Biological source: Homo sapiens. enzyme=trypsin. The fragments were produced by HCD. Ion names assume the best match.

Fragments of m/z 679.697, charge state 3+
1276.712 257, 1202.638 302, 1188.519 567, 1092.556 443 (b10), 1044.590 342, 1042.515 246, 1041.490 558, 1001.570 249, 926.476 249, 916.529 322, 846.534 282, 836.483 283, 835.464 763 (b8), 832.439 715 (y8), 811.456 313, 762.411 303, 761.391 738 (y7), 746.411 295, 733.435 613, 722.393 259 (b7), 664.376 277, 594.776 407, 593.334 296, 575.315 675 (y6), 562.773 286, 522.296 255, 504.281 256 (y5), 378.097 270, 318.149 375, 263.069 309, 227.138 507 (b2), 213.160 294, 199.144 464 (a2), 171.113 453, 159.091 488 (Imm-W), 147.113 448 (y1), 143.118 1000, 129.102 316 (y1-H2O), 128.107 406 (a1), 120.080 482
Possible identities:
- [Acetyl]-LAVTTHGLPC[Carbamidomethyl]LAWASAQAK | probable
Elemental formula: C91H145N25O26S
Monoisotopic mass: 2036.0513 Da
Bonds covered: 9 of 18
Measured neutral mass: 2036.069 Da